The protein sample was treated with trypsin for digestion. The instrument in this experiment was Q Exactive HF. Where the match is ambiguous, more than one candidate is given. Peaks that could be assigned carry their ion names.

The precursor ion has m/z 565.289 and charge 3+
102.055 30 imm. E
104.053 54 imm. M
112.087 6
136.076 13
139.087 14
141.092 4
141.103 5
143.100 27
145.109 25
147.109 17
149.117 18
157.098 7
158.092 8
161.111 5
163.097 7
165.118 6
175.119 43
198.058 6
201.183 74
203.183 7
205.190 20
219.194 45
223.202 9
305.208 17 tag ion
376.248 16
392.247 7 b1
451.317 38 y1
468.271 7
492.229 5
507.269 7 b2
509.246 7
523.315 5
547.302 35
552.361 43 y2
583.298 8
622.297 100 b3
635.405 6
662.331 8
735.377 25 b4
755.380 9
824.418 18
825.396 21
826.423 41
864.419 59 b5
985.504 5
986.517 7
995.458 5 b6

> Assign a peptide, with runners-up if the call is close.
(itraq8)-SDDIEMM(ox)TK(itraq8) (fairly high, 90%); alternatively (itraq8)-SDDIEM(ox)MTK(itraq8) (very low, 5%)
Too few site-determining ions to place the modification firmly.